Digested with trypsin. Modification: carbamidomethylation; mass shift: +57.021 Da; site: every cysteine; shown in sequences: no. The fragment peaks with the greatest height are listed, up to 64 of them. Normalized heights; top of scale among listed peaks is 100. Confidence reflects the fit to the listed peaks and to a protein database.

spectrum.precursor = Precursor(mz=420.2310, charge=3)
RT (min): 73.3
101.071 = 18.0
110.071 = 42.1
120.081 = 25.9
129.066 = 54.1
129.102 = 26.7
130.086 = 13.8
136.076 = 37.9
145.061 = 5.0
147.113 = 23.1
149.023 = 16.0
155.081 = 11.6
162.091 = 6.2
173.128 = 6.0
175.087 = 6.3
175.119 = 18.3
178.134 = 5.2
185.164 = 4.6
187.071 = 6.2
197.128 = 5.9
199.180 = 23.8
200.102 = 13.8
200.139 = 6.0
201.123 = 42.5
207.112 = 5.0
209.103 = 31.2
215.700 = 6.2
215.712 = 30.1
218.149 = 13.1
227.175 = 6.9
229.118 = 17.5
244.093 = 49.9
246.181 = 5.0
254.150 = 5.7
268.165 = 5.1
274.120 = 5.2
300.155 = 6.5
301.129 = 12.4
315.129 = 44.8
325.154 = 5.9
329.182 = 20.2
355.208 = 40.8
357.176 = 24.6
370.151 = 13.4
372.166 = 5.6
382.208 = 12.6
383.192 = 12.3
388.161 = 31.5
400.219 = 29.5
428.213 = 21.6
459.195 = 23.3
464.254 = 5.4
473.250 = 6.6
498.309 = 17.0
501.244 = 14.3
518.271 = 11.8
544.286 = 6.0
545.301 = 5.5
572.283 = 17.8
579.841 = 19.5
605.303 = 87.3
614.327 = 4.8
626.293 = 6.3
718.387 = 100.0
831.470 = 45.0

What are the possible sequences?
1. AGADIIISYHAK - 99%

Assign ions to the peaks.
y1 147.113
y2 218.149
y3 355.208
y4 518.271
y5 605.303
y6 718.387
y7 831.470
b2 129.066
b3 200.102
b4 315.129
b5 428.213
y1-H2O 129.102
y1-NH3 130.086
y2-H2O 200.139
y2-NH3 201.123
y4-NH3 501.244
a2 101.071
a5 400.219
int. AD 187.071
int. II-CO 199.180
int. HA 209.103
int. II 227.175
int. DI 229.118
int. GAD 244.093
int. ADI 300.155
int. YH 301.129
int. GADI 357.176
int. SYH-H2O 370.151
int. YHA 372.166
int. SYH 388.161
int. SYHA 459.195
H immonium 110.071
Y immonium 136.076

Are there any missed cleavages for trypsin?
Missed sites: 0.

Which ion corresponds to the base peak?
That peak, m/z 718.387, is y6: the last 6 residues (ISYHAK), charge 1+.

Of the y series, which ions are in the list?
y1, y2, y3, y4, y5, y6 and y7.